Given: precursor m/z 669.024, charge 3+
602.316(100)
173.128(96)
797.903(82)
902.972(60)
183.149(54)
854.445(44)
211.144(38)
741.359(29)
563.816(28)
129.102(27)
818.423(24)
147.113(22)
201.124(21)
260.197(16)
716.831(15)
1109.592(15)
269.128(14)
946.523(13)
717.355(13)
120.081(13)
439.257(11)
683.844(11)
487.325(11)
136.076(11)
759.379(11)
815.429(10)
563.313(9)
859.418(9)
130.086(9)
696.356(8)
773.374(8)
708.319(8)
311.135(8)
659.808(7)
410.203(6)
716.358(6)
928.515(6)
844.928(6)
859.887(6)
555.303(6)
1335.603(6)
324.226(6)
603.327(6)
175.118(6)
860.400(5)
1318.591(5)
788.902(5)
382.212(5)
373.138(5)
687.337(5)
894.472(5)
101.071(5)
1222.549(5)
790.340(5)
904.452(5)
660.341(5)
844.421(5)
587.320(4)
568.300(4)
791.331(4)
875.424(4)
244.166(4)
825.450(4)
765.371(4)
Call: SLPLIDEQYKTDDNIIK (prob. 99%)
Modifications: none
Calculated mass: 2004.0415 Da
Matched intensity: 74%
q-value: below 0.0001
Residues whose order the peaks leave open: S1-L2, E7-Q8, T11-D13, N14-I15
Assigned peaks:
- 147.113: y1+
- 260.197: y2+
- 487.325: y4+
- 244.166: y4++
- 818.423: y7+
- 946.523: y8+
- 1109.592: y9+
- 555.303: y9++
- 683.844: y11++
- 741.359: y12++
- 797.903: y13++
- 854.445: y14++
- 902.972: y15++
- 602.316: y15+++
- 201.124: b2+
- 129.102: y1-H2O+
- 130.086: y1-NH3+
- 928.515: y8-H2O+
- 788.902: y13-H2O++
- 173.128: a2+
- 183.149: int(LP-CO)
- 211.144: int(LP)
- 324.226: int(LPL)
- 373.138: int(DEQ)
- 439.257: int(PLID)
- 568.300: int(PLIDE)
- 696.356: int(PLIDEQ)
- 101.071: imm Q
- 136.076: imm Y

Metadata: The study's record names Cellulophaga lytica and Pseudosulfitobacter pseudonitzschiae. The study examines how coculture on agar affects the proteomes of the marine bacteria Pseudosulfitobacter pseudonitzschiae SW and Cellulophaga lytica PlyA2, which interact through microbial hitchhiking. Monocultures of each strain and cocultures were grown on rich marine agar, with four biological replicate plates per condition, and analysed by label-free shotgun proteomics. The sample: material: cells from agar colonies; medium: RMAR agar (1.2% agar). The sample was digested using trypsin. Tandem mass spectra were obtained on Orbitrap Exploris 480 by means of HCD fragmentation.